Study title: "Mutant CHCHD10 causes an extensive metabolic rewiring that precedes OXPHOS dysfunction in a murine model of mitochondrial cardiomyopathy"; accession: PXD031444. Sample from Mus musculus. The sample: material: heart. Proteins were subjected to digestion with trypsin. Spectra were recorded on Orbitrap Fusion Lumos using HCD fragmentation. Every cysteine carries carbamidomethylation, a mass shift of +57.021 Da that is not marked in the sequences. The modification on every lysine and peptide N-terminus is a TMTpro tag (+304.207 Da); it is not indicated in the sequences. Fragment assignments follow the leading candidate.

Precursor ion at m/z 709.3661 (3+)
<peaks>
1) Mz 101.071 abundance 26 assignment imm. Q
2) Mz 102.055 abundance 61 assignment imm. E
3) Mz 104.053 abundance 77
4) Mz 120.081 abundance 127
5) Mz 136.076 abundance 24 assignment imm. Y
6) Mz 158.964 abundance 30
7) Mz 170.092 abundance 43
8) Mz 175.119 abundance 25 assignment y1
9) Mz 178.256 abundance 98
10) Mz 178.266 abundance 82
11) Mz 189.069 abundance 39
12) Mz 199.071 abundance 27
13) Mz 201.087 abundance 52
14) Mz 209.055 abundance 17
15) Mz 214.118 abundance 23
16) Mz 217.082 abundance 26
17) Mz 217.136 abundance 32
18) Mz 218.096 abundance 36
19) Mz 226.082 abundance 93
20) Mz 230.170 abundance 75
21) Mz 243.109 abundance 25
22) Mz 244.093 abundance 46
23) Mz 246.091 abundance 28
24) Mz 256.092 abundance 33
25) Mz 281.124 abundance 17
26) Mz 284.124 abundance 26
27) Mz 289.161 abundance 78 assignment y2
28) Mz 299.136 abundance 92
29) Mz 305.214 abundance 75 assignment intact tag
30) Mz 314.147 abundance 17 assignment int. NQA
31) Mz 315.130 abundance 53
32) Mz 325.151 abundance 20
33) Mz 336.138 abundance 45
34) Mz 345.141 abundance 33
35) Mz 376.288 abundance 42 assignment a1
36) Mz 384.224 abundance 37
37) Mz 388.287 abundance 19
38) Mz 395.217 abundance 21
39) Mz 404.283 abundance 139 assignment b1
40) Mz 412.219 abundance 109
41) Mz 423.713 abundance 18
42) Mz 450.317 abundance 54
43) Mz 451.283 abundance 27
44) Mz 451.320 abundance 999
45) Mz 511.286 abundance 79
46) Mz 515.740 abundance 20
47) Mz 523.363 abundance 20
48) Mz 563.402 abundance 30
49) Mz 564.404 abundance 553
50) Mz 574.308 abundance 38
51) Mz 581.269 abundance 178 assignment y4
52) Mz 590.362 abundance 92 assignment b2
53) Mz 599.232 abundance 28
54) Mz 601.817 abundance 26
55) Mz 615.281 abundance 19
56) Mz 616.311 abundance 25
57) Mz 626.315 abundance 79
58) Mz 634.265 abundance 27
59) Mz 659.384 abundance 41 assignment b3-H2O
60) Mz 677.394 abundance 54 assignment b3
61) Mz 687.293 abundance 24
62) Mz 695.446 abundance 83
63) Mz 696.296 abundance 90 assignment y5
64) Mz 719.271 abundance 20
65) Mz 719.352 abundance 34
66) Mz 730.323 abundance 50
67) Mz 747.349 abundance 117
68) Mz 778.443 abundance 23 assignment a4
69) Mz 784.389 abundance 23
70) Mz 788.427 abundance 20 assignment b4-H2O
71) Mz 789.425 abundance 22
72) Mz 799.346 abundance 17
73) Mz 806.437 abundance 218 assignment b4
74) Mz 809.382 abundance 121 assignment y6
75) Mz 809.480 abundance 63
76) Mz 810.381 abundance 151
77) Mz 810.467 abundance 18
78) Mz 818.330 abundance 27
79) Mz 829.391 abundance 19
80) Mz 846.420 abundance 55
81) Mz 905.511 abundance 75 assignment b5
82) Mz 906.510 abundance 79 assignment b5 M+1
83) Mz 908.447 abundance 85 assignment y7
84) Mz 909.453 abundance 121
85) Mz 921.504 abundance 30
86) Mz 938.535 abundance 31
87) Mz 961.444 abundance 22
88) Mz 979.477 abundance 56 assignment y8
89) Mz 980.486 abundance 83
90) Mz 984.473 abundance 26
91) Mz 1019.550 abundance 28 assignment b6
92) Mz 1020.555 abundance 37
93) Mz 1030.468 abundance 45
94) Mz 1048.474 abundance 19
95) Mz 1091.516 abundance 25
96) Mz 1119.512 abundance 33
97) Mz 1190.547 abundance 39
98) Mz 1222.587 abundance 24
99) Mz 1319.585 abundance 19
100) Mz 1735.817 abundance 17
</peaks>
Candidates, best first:
1. VWSEVNQAVLDYENR	99%
Mods: only the fixed ones | Formula: C88[13C]7H145N23[15N]2O30 | Mass error: -0.0 ppm | Intensity explained: 25% | Backbone bonds with an ion: 13 of 14 | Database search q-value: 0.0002 | From protein: Glucose-induced degradation protein 8 homolog (Gid8, Q9D7M1) | Residues: 172-186 | Precursor neutral mass: 2125.076 Da | Order taken from the database: Y12-E13